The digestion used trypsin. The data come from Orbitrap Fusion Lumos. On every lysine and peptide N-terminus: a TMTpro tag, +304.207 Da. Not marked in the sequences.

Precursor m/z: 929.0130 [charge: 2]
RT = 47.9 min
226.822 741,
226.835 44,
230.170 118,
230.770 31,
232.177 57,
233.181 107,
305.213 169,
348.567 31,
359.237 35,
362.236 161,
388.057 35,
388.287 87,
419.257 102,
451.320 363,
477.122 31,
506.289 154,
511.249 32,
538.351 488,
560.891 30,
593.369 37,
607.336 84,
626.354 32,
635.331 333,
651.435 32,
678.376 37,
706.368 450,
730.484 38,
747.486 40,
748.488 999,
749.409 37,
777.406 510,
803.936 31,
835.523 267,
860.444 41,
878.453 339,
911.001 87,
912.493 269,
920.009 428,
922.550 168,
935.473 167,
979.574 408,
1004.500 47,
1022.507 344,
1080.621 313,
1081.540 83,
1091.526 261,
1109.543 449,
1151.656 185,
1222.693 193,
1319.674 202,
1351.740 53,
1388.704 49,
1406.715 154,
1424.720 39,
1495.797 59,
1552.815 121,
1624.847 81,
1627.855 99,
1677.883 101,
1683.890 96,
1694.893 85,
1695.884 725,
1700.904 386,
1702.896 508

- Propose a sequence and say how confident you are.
  #1 GGSEAATGSSPLSK: 99%

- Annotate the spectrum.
  451.320 [y1] | 538.351 [y2] | 651.435 [y3] | 748.488 [y4] | 835.523 [y5] | 922.550 [y6] | 979.574 [y7] | 1080.621 [y8] | 1151.656 [y9] | 1222.693 [y10] | 1351.740 [y11] | 1495.797 [y13] | 362.236 [b1] | 419.257 [b2] | 506.289 [b3] | 635.331 [b4] | 706.368 [b5] | 777.406 [b6] | 878.453 [b7] | 935.473 [b8] | 1022.507 [b9] | 1109.543 [b10] | 1319.674 [b12] | 1406.715 [b13] | 730.484 [y4-H2O] | 860.444 [b7-H2O] | 1004.500 [b9-H2O] | 1091.526 [b10-H2O] | 1388.704 [b13-H2O] | 607.336 [a4] | 678.376 [a5] | 749.409 [a6] | 1081.540 [a10] | 920.009 [precursor-H2O(2+)] | 305.213 [whole tag]